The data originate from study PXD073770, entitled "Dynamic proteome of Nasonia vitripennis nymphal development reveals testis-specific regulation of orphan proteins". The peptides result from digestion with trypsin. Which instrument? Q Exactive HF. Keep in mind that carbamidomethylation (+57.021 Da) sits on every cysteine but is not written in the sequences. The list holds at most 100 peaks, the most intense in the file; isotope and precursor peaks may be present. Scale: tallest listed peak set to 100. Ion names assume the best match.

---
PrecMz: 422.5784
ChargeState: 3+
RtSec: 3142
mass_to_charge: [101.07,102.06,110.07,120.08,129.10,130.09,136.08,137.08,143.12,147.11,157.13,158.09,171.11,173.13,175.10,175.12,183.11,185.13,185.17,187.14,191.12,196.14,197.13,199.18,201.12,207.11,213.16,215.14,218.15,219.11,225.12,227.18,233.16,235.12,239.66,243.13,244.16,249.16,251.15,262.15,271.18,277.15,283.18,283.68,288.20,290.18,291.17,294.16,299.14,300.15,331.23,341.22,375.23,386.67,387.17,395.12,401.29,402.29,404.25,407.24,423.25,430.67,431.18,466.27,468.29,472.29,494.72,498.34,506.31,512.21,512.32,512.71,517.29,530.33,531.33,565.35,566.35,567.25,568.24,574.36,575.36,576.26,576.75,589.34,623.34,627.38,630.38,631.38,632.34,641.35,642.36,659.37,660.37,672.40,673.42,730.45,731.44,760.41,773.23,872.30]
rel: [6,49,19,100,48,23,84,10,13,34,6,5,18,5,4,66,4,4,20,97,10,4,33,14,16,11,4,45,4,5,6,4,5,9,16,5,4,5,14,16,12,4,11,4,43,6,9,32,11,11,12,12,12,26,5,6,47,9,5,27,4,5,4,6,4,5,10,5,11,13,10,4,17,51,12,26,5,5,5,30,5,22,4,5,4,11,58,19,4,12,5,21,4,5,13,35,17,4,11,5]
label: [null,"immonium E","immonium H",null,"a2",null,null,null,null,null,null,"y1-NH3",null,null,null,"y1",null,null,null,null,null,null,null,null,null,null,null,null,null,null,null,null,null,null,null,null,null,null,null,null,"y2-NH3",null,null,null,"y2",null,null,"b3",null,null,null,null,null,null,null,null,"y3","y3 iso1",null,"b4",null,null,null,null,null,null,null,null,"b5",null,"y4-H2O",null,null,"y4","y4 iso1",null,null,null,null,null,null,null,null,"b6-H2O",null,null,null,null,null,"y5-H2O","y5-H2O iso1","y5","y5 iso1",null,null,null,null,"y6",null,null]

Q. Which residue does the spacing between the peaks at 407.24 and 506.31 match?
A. Difference 99.07, in line with valine (V) (residue mass 99.07).

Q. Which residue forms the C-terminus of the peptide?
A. That is arginine (R).

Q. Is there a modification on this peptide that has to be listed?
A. Nope.

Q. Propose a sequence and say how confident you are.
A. GVHLVTEEILR (confidence 99%)
Further peaks fit a co-eluting peptide: LGVGLLSGK (2+), giving 147.11 (y1); 171.11 (b2); 291.17 (y3); 404.25 (y4); 574.36 (y6); 730.45 (y8)